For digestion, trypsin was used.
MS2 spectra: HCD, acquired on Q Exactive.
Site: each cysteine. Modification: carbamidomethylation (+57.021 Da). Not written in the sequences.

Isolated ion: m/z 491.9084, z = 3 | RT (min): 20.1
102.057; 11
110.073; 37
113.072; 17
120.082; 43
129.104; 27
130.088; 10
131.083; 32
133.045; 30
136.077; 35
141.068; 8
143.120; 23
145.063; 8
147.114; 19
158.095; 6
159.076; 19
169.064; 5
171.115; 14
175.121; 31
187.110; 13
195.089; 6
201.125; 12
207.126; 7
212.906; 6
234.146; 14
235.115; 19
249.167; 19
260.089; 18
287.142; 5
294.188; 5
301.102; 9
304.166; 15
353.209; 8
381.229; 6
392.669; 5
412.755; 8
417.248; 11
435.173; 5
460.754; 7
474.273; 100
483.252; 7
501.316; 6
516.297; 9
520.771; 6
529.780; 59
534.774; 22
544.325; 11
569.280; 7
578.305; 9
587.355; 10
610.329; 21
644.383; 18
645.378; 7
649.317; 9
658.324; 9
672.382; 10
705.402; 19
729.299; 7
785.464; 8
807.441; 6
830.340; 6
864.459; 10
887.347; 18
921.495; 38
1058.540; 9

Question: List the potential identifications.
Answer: GTCPHGGYGLGLER (almost certain)

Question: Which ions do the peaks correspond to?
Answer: imm(E) = 102.057 | imm(H) = 110.073 | a2+ = 131.083 | imm(C(cam)) = 133.045 | imm(Y) = 136.077 | b2-H2O+ = 141.068 | int(GL-CO) = 143.120 | y1-NH3+ = 158.095 | b2+ = 159.076 | int(GL) = 171.115 | y1+ = 175.121 | int(HG) = 195.089 | y2-NH3+ = 287.142 | y5++ = 294.188 | b3-H2O+ = 301.102 | y2+ = 304.166 | y3+ = 417.248 | b9-H2O++ = 435.173 | y4+ = 474.273 | y10-H2O++ = 520.771 | y10++ = 529.780 | y11++ = 578.305 | y5+ = 587.355 | y6+ = 644.383 | y12-H2O++ = 649.317 | y12++ = 658.324 | y7+ = 807.441 | b8+ = 830.340 | y8+ = 864.459 | b9+ = 887.347 | y9+ = 921.495 | y10+ = 1058.540

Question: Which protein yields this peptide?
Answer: Asparagine--tRNA ligase, cytoplasmic (NARS1, O43776), residues 509 to 522.

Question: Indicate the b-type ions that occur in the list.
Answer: b2, b8 and b9.